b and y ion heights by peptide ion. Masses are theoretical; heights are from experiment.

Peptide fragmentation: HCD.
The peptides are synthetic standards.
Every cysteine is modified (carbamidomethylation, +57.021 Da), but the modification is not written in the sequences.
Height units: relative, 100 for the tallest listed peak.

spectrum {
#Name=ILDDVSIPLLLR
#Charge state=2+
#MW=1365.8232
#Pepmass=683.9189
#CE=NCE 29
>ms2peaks
m/z 175.1190, Int. 4 y1
m/z 227.1754, Int. 27 b2
m/z 288.2030, Int. 3 y2
m/z 342.2024, Int. 10 b3
m/z 401.2871, Int. 2 y3
m/z 457.2293, Int. 18 b4
m/z 514.3712, Int. 1 y4
m/z 556.2977, Int. 6 b5
m/z 611.4239, Int. 82 y5
m/z 643.3297, Int. 5 b6
m/z 724.5080, Int. 18 y6
m/z 756.4138, Int. 1 b7
m/z 811.5400, Int. 100 y7
m/z 910.6084, Int. 22 y8
m/z 1025.6354, Int. 21 y9
m/z 1140.6624, Int. 93 y10
m/z 1253.7463, Int. 10 y11
}

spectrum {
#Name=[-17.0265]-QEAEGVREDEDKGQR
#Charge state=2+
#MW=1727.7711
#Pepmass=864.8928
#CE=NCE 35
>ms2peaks
m/z 175.1190, Int. 22 y1
m/z 241.0819, Int. 3 b2
m/z 303.1775, Int. 3 y2
m/z 312.1190, Int. 8 b3
m/z 360.1990, Int. 9 y3
m/z 441.1616, Int. 4 b4
m/z 488.2939, Int. 100 y4
m/z 498.1831, Int. 6 b5
m/z 566.7707, Int. 2 y9^2
m/z 597.2515, Int. 2 b6
m/z 603.3209, Int. 8 y5
m/z 616.3049, Int. 2 y10^2
m/z 644.8157, Int. 34 y11^2
m/z 713.8077, Int. 3 b13^2
m/z 732.3635, Int. 25 y6
m/z 744.8555, Int. 14 y13^2
m/z 753.3526, Int. 4 b7
m/z 777.8370, Int. 3 b14^2
m/z 847.3904, Int. 9 y7
m/z 882.3952, Int. 3 b8
m/z 976.4330, Int. 10 y8
m/z 997.4221, Int. 31 b9
m/z 1126.4647, Int. 9 b10
m/z 1241.4917, Int. 74 b11
m/z 1369.5867, Int. 6 b12
m/z 1426.6080, Int. 2 b13
m/z 1554.6666, Int. 5 b14
}

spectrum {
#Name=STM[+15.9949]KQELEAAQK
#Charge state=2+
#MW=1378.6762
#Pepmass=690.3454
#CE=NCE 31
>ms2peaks
m/z 147.1128, Int. 77 y1
m/z 189.0870, Int. 20 b2
m/z 275.1714, Int. 43 y2
m/z 336.1224, Int. 17 b3
m/z 346.2085, Int. 42 y3
m/z 417.2456, Int. 83 y4
m/z 464.2173, Int. 13 b4
m/z 482.2262, Int. 6 b8^2
m/z 517.7448, Int. 6 b9^2
m/z 522.7878, Int. 28 y9^2
m/z 546.2882, Int. 42 y5
m/z 553.2634, Int. 8 b10^2
m/z 592.2759, Int. 19 b5
m/z 596.3055, Int. 76 y10^2
m/z 646.8294, Int. 26 y11^2
m/z 659.3723, Int. 44 y6
m/z 721.3185, Int. 12 b6
m/z 788.4149, Int. 82 y7
m/z 834.4026, Int. 11 b7
m/z 916.4734, Int. 100 y8
m/z 963.4452, Int. 16 b8
m/z 1034.4823, Int. 10 b9
m/z 1044.5684, Int. 63 y9
m/z 1105.5194, Int. 18 b10
m/z 1233.5780, Int. 9 b11
}

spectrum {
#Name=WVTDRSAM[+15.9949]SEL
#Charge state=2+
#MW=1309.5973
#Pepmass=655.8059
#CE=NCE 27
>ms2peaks
m/z 132.1019, Int. 12 y1
m/z 261.1445, Int. 5 y2
m/z 286.1550, Int. 51 b2
m/z 348.1765, Int. 10 y3
m/z 387.2027, Int. 4 b3
m/z 408.7036, Int. 1 b7^2
m/z 482.2213, Int. 11 b8^2
m/z 495.2119, Int. 5 y4
m/z 502.2296, Int. 2 b4
m/z 525.7373, Int. 10 b9^2
m/z 566.2490, Int. 1 y5
m/z 590.2586, Int. 17 b10^2
m/z 658.3307, Int. 5 b5
m/z 745.3628, Int. 5 b6
m/z 809.3822, Int. 4 y7
m/z 816.3999, Int. 10 b7
m/z 924.4091, Int. 8 y8
m/z 963.4353, Int. 27 b8
m/z 1025.4568, Int. 100 y9
m/z 1050.4673, Int. 12 b9
m/z 1124.5253, Int. 15 y10
m/z 1179.5099, Int. 13 b10
}

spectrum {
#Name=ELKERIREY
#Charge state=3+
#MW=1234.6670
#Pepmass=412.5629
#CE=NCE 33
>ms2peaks
m/z 182.0812, Int. 5 y1
m/z 368.7086, Int. 15 y5^2
m/z 433.2299, Int. 53 y6^2
m/z 463.2825, Int. 8 b7^2
m/z 467.2249, Int. 5 y3
m/z 497.2774, Int. 100 y7^2
m/z 527.8038, Int. 27 b8^2
m/z 553.8195, Int. 22 y8^2
m/z 580.3090, Int. 6 y4
}

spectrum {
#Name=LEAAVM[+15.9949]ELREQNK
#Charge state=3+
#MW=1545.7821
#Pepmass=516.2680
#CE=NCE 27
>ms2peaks
m/z 147.1128, Int. 2 y1
m/z 243.1339, Int. 25 b2
m/z 261.1557, Int. 2 y2
m/z 314.1711, Int. 4 b3
m/z 532.2637, Int. 5 y8^2
m/z 581.7979, Int. 11 y9^2
m/z 617.3165, Int. 17 y10^2
m/z 652.8350, Int. 100 y11^2
m/z 674.3580, Int. 1 y5
m/z 717.3563, Int. 33 y12^2
m/z 787.4421, Int. 1 y6
m/z 916.4847, Int. 2 y7
m/z 1063.5200, Int. 1 y8
}

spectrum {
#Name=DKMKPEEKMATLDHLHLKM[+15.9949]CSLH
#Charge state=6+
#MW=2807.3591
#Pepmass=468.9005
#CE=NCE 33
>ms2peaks
m/z 156.0768, Int. 100 y1
m/z 244.1292, Int. 14 b2
m/z 269.1608, Int. 7 y2
m/z 300.6623, Int. 1 b5^2
m/z 329.5040, Int. 1 b8^3
m/z 332.1331, Int. 2 y5^2
m/z 356.1928, Int. 6 y3
m/z 365.1836, Int. 2 b6^2
m/z 373.1842, Int. 3 b9^3
m/z 375.1697, Int. 10 b3
m/z 385.5318, Int. 4 y9^3
m/z 396.1806, Int. 4 y6^2
m/z 396.8632, Int. 3 b10^3
m/z 429.7049, Int. 2 b7^2
m/z 431.2181, Int. 7 y10^3
m/z 452.7226, Int. 11 y7^2
m/z 468.2405, Int. 3 b12^3
m/z 469.5604, Int. 7 y11^3
m/z 493.7524, Int. 6 b8^2
m/z 503.2646, Int. 5 b4
m/z 506.5828, Int. 3 b13^3
m/z 507.2551, Int. 8 y12^3
m/z 516.2235, Int. 5 y4
m/z 521.2521, Int. 10 y8^2
m/z 540.9377, Int. 6 y13^3
m/z 552.2691, Int. 2 b14^3
m/z 559.2726, Int. 2 b9^2
m/z 564.6167, Int. 4 y14^3
m/z 577.7941, Int. 5 y9^2
m/z 646.3235, Int. 2 y10^2
m/z 663.2589, Int. 2 y5
m/z 701.8571, Int. 2 b12^2
m/z 703.8370, Int. 4 y11^2
m/z 759.3705, Int. 4 b13^2
m/z 760.3790, Int. 4 y12^2
m/z 791.3539, Int. 1 y6
m/z 810.9029, Int. 1 y13^2
m/z 858.4026, Int. 2 b7
}

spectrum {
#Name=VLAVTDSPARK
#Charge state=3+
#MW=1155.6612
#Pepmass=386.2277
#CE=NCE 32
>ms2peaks
m/z 147.1128, Int. 4 y1
m/z 213.1598, Int. 29 b2
m/z 236.1555, Int. 12 y4^2
m/z 279.6715, Int. 19 y5^2
m/z 284.1969, Int. 10 b3
m/z 303.2139, Int. 3 y2
m/z 337.1850, Int. 4 y6^2
m/z 374.2510, Int. 8 y3
m/z 387.7089, Int. 31 y7^2
m/z 437.2431, Int. 13 y8^2
m/z 471.3038, Int. 51 y4
m/z 472.7616, Int. 9 y9^2
m/z 529.3036, Int. 2 y10^2
m/z 558.3358, Int. 100 y5
m/z 673.3628, Int. 48 y6
m/z 774.4105, Int. 97 y7
m/z 873.4789, Int. 11 y8
m/z 944.5160, Int. 4 y9
}